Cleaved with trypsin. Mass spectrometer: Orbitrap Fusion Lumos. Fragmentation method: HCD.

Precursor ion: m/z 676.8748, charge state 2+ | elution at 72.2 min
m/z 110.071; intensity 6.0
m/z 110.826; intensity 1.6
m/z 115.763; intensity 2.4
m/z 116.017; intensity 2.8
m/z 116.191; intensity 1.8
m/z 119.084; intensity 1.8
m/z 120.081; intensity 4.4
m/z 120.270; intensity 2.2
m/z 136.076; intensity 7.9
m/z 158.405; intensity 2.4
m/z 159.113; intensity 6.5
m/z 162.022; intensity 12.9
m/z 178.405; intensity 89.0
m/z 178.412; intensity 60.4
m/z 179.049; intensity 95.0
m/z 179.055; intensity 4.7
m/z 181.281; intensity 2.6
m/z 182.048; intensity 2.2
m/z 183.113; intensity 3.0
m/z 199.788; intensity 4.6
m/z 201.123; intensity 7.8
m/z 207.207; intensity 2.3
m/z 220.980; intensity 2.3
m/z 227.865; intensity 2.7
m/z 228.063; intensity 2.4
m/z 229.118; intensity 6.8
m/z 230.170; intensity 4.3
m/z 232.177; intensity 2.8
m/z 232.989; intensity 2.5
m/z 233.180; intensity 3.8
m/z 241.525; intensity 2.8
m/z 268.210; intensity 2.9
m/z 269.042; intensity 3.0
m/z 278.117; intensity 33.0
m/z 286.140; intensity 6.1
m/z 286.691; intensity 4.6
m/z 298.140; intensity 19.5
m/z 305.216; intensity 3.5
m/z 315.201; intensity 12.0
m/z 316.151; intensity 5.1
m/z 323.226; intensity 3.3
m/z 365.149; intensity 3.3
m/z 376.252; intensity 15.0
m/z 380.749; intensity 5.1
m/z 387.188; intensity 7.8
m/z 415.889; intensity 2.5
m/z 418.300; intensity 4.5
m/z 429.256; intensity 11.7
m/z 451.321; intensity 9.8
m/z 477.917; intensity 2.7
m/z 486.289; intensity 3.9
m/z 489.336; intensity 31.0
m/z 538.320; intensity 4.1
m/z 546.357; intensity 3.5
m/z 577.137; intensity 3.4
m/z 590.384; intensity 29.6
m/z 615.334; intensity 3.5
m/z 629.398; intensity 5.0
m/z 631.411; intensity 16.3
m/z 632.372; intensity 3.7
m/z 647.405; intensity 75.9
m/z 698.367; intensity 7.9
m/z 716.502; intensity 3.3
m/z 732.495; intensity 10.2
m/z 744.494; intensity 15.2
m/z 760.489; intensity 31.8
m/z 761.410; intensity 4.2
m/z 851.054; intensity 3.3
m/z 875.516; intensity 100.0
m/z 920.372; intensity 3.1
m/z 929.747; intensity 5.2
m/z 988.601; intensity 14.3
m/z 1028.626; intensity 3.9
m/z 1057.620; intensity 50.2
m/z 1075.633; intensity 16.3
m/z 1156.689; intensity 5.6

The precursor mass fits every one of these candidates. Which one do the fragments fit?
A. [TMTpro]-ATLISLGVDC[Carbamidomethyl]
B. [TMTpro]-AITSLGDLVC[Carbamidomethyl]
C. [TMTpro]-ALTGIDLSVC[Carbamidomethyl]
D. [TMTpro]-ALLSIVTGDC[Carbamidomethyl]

Answer: C
Per candidate, the matched b and y ions number 3 for A, 6 for B, 11 for C and 3 for D.

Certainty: confident
Fragment annotation:
179.049  y(1)
183.113  internal LS-H2O
201.123  internal LS
229.118  internal ID
278.117  y(2)
286.140  internal GID
298.140  internal DLS-H2O
305.216  intact tag
316.151  internal DLS
365.149  y(3)
376.252  b(1)
387.188  internal TGID
489.336  b(2)
590.384  b(3)
629.398  b(4)-H2O
647.405  b(4)
732.495  a(5)
760.489  b(5)
875.516  b(6)
988.601  b(7)
1057.620  b(8)-H2O
1075.633  b(8)
1156.689  b(9)-H2O